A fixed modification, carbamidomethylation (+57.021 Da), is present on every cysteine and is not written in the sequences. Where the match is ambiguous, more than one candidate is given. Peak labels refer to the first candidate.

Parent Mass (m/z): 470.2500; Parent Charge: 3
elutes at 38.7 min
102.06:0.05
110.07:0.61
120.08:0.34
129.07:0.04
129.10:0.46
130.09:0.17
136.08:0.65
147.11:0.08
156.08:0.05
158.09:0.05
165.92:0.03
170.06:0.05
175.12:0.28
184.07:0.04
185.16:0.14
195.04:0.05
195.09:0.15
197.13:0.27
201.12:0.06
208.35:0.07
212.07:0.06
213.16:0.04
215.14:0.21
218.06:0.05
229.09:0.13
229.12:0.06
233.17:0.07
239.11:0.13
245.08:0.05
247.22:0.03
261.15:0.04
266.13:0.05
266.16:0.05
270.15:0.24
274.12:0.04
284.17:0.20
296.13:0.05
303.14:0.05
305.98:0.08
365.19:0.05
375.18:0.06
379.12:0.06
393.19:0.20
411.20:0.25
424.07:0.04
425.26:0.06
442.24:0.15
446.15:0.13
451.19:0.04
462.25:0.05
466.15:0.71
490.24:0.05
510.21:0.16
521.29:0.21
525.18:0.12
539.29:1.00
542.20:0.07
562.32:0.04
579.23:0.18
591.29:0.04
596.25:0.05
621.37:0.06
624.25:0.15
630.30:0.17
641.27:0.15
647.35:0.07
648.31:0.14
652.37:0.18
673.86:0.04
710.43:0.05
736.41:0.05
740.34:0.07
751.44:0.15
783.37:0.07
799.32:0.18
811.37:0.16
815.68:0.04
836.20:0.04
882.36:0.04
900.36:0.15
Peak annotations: 110.07 (immonium H) | 129.10 (y1-H2O) | 130.09 (y1-NH3) | 147.11 (y1) | 212.07 (b2-NH3) | 229.09 (b2) | 261.15 (y5-H2O²⁺) | 266.16 (y2-H2O) | 270.15 (y5²⁺) | 284.17 (y2) | 296.13 (int(GTH)) | 393.19 (int(PGTH)) | 442.24 (y4) | 446.15 (b4) | 521.29 (y5-H2O) | 539.29 (y5) | 542.20 (b5-NH3) | 562.32 (y10²⁺) | 641.27 (b6-NH3) | 652.37 (y6) | 740.34 (b7-NH3) | 751.44 (y7)
Leading candidate: NNGCLVVLPGTHK (99%)
Mods: only the fixed ones
Chemical formula: C60H101N19O18S
Bond coverage: 9 of 12
Protein: Phytanoyl-CoA dioxygenase, peroxisomal (PHYH, O14832)
Location: 202-214
Protein's organism: Homo sapiens
Observed mass: 1407.728 Da

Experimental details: The sample originates from Homo sapiens. The sample: run type: fraction series; material: kidney cortex biopsy, pooled; fraction: gel slice 16. Enzyme: trypsin. Measurements were performed with Q Exactive HF as the instrument.